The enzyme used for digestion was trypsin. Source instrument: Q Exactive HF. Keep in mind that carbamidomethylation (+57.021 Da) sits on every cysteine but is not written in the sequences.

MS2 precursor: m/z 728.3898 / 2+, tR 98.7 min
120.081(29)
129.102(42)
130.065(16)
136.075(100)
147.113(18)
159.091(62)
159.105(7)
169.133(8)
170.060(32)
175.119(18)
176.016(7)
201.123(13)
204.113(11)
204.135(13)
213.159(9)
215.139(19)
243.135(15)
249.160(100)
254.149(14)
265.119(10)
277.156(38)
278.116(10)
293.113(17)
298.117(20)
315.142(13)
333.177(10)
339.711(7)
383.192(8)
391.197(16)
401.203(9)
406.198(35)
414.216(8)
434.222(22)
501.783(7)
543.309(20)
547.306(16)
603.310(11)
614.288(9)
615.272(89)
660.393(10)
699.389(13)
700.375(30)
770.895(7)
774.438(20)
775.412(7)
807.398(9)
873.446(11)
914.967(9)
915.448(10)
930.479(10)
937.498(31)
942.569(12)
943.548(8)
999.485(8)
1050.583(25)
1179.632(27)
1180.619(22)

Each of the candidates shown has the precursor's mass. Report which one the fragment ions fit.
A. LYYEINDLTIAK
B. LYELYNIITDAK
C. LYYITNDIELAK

Option: B; peptide: LYELYNIITDAK.

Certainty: near certain, 99%
Fragment ions: {"y1": 147.113, "y3": 333.177, "y4": 434.222, "y5": 547.306, "y6": 660.393, "y7": 774.438, "y8": 937.498, "y9": 1050.583, "y10": 1179.632, "b2": 277.156, "b3": 406.198, "y1-H2O": 129.102, "y2-NH3": 201.123, "a2": 249.160, "int. LYN": 391.197, "int. ITDA": 401.203, "imm Y": 136.075}